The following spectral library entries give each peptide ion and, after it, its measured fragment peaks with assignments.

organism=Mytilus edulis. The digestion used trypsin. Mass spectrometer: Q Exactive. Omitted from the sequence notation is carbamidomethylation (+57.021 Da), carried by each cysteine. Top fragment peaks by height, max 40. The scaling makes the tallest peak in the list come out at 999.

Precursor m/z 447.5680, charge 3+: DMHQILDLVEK
97.065|142  109.065|67  110.071|454(imm H)
111.080|56  113.060|59  120.081|166
123.081|125  129.102|369(y1-H2O)  130.086|209(y1-NH3)
139.075|64  147.113|413(y1)  149.023|135
169.086|267  171.076|166  185.165|74
201.123|613(LD-CO internal)  219.080|78(a2)  229.118|657(LD internal)
240.133|152  258.144|520(y2-H2O)  266.124|210(HQ internal)
269.105|61(MH internal)  276.155|516(y2)  290.630|119
299.144|348  328.185|176(DLV internal)  351.214|126
359.028|66  361.025|180  366.121|220(b3-H2O)
375.223|464(y3)  384.133|433(b3)  397.165|74(MHQ internal)
401.159|229  484.196|137(a4)  488.307|228(y4)
512.192|999(b4)  597.278|75(a5)  603.331|569(y5)
625.275|531(b5)
Match probability: 99%

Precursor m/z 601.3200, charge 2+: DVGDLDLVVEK
84.045|74(imm E-H2O)  84.081|121(imm K-NH3)  86.097|430(imm L/I)
101.071|55  102.055|65(imm E)  110.071|143
120.081|231  127.087|65  129.102|129(y1-H2O)
130.086|94(y1-NH3)  132.080|62  136.075|156
142.086|97  147.113|135(y1)  169.097|91
173.091|53  181.096|51  187.107|999(a2)
201.123|62(DL-CO internal)  215.102|154(b2)  216.112|52
229.118|98(DL internal)  240.133|44  244.108|86
258.144|53(y2-H2O)  276.154|48(y2)  294.181|47
328.185|47(DLV internal)  344.143|69(DLD internal)  375.222|138(y3)
401.166|89(GDLD internal)  461.221|45  474.292|52(y4)
514.250|104  587.375|50(y5)  613.315|85
702.399|77(y6)  800.438|73  815.485|67(y7)
987.533|250(y9)
Match probability: 99%

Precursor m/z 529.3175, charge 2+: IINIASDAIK
84.045|28  84.081|101(imm K-NH3)  86.097|999(imm L/I)
110.072|35  120.081|65  129.102|95(y1-H2O)
130.086|37(y1-NH3)  136.076|412  147.113|64(y1)
175.119|108  183.112|40  185.165|26
199.180|478(a2)  200.139|94(IN-CO internal)  201.123|24
227.175|110(b2)  228.134|118(IN internal)  260.196|31(y2)
274.102|52(ASD internal)  299.139|135  299.171|26(NIA internal)
331.233|52(y3)  341.218|74(b3)  345.140|104(ASDA internal)
389.212|43  458.225|37  503.288|24
504.240|62  533.292|75(y5)  572.267|46
604.329|173(y6)  619.265|61  685.351|24
717.413|69(y7)  730.416|50  732.352|178
814.430|33(y8-NH3)  831.460|362(y8)  895.416|46
944.542|53(y9)
Match probability: 99%

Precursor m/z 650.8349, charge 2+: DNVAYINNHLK
102.055|162  110.071|80(imm H)  120.080|52
129.102|455(y1-H2O)  136.075|124(imm Y)  147.112|96(y1)
159.112|56  175.118|67  183.148|62
185.054|126  202.081|125(a2)  212.066|111(b2-H2O)
213.050|121(b2-NH3)  230.076|999(b2)  231.096|53
244.164|58  251.149|59(HL internal)  252.107|52(NH internal)
260.195|74(y2)  284.123|80  301.149|65(a3)
329.144|291(b3)  355.159|52  360.140|56
391.158|90  397.255|97(y3)  400.181|81(b4)
451.242|62(y7++)  479.233|68(INNH internal)  608.311|54(y5-NH3)
625.342|165(y5)  642.294|54  685.336|55
713.333|93  738.426|155(y6)  854.368|64
884.461|58(y7-NH3)  901.488|263(y7)  955.499|66(y8-NH3)
972.522|325(y8)
Match probability: 99%

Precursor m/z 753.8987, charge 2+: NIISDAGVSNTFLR
120.080|274(imm F)  129.102|110  136.075|199
141.101|88  147.112|59  155.117|115
157.133|79  175.118|139(y1)  183.112|124(IS-H2O internal)
185.128|51  187.143|256  197.128|67
199.179|45  200.138|999(a2)  201.122|51(IS internal)
215.138|206  228.133|518(b2)  233.128|176
249.158|55  261.123|117  341.217|128(b3)
574.330|109  611.827|79  687.414|150
729.446|82  737.390|244(y6)  815.471|197
836.457|83(y7)  893.479|324(y8)  962.538|327
964.518|376(y9)  1079.544|211(y10)  1125.603|185
1148.562|75(y11-H2O)  1149.550|64(y11-NH3)  1166.575|694(y11)
1175.576|57  1222.653|369  1279.657|487(y12)
1293.685|102
Match probability: 99%